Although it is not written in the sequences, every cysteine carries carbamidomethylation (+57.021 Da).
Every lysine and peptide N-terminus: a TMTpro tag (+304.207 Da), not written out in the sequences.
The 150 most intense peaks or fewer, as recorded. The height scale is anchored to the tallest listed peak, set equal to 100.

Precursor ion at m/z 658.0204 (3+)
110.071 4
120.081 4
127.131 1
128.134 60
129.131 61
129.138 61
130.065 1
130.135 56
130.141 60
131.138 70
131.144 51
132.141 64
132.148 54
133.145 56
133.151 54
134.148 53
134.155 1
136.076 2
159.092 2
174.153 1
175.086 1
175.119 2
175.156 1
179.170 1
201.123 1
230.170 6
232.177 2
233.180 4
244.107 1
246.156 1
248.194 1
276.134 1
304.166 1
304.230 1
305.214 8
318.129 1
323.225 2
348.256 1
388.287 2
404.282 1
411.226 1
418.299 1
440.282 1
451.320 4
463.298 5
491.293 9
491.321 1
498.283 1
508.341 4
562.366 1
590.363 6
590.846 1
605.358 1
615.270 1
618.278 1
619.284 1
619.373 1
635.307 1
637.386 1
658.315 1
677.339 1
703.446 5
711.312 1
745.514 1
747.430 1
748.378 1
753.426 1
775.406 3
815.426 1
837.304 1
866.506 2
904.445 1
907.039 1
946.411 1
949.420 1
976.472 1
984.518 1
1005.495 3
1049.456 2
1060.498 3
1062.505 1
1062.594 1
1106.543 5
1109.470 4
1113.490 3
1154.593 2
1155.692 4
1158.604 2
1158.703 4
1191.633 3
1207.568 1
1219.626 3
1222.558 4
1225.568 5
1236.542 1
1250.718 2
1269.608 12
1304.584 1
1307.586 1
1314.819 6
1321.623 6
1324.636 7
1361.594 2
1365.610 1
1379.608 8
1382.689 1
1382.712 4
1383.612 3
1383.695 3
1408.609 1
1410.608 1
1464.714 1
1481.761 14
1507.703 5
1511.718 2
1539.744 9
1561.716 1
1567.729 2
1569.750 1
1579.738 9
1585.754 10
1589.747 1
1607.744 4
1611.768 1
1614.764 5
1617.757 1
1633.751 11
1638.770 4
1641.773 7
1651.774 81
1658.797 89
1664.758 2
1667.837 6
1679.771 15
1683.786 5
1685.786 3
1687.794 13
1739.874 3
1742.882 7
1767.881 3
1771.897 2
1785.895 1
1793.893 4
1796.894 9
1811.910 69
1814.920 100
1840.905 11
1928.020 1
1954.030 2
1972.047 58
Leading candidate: WVIYTTEMNGK + a sodium ion in place of a proton (+21.982 Da) (site open) (tentative, 40%)
Neutral mass: 1971.039 Da
Fragment annotation:
| m/z | ion |
|---|---|
| 127.131 | reporter ion |
| 128.134 | reporter ion |
| 129.131 | reporter ion |
| 129.138 | reporter ion |
| 130.135 | reporter ion |
| 130.141 | reporter ion |
| 131.138 | reporter ion |
| 131.144 | reporter ion |
| 132.141 | reporter ion |
| 132.148 | reporter ion |
| 133.145 | reporter ion |
| 133.151 | reporter ion |
| 134.148 | reporter ion |
| 134.155 | reporter ion |
| 136.076 | immonium Y |
| 159.092 | immonium W |
| 305.214 | tag ion |
| 451.320 | y1 |
| 463.298 | a1 |
| 491.293 | b1 |
| 508.341 | y2 |
| 562.366 | a2 |
| 590.363 | b2 |
| 605.358 | y3-NH3 |
| 635.307 | y8(2+) |
| 703.446 | b3 |
| 753.426 | y4 |
| 866.506 | b4 |
| 904.445 | y5 |
| 1005.495 | y6 |
| 1106.543 | y7 |
| 1191.633 | a7 |
| 1219.626 | b7 |
| 1269.608 | y8 |
| 1382.689 | y9 |
| 1464.714 | b9 |
| 1481.761 | y10 |
| 1972.047 | prec |

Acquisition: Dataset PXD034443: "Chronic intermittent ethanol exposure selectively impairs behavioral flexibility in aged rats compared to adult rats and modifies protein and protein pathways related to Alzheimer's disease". The sample was sourced from Rattus norvegicus. The sample: material: hippocampus; time: aged (70 weeks old at start); tmt mix: ethanol gavage and water gavage rats; fraction: 16. Enzyme: trypsin. Spectrometer: Q Exactive HF.